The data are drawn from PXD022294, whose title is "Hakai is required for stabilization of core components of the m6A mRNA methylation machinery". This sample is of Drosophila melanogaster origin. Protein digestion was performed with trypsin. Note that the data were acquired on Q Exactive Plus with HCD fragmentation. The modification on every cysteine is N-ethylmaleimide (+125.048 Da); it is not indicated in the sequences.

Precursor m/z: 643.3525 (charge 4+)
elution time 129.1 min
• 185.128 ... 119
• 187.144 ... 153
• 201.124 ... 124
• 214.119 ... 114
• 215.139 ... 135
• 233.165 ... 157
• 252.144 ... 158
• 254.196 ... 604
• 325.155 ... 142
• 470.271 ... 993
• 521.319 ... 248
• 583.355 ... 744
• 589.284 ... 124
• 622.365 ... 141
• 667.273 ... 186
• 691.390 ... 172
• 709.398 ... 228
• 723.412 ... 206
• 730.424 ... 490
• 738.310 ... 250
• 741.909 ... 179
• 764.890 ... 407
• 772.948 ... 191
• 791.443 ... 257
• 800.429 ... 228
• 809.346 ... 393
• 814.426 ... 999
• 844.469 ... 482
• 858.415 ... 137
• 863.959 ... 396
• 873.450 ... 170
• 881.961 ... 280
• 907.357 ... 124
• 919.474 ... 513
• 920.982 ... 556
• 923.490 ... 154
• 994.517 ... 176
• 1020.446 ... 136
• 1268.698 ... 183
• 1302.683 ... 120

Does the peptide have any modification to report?
Modified: yes (a heavy SILAC label on K4 and a heavy SILAC label on K23).

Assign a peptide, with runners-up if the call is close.
GVDK(+8.01)ITSVDLEHPEVVNFITDVK(+8.01)
Assignment confidence: confident

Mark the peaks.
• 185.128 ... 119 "?"
• 187.144 ... 153 "int. IT-CO"
• 201.124 ... 124 "?"
• 214.119 ... 114 "int. VN"
• 215.139 ... 135 "int. IT"
• 233.165 ... 157 "?"
• 252.144 ... 158 "int. DK(+8.01)"
• 254.196 ... 604 "y2"
• 325.155 ... 142 "?"
• 470.271 ... 993 "y4"
• 521.319 ... 248 "b5"
• 583.355 ... 744 "y5"
• 589.284 ... 124 "?"
• 622.365 ... 141 "b6"
• 667.273 ... 186 "?"
• 691.390 ... 172 "b7-H2O"
• 709.398 ... 228 "b7"
• 723.412 ... 206 "?"
• 730.424 ... 490 "y6"
• 738.310 ... 250 "?"
• 741.909 ... 179 "?"
• 764.890 ... 407 "b14 2+"
• 772.948 ... 191 "?"
• 791.443 ... 257 "b8-NH3"
• 800.429 ... 228 "?"
• 809.346 ... 393 "?"
• 814.426 ... 999 "b15 2+"
• 844.469 ... 482 "y7"
• 858.415 ... 137 "?"
• 863.959 ... 396 "b16 2+"
• 873.450 ... 170 "y15-NH3 2+"
• 881.961 ... 280 "y15 2+"
• 907.357 ... 124 "?"
• 919.474 ... 513 "?"
• 920.982 ... 556 "b17 2+"
• 923.490 ... 154 "b9"
• 994.517 ... 176 "b18 2+"
• 1020.446 ... 136 "?"
• 1268.698 ... 183 "y11"
• 1302.683 ... 120 "b12"

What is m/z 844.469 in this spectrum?
Peak at m/z 844.469, assigned y7: the last 7 residues (NFITDVK), charge 1+.

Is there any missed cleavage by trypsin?
No missed sites.

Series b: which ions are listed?
b5, b6, b7, b9, b12, b14, b15, b16, b17 and b18.

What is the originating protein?
Ligatin (eIF2D, Q9GU72), residues 332 to 354.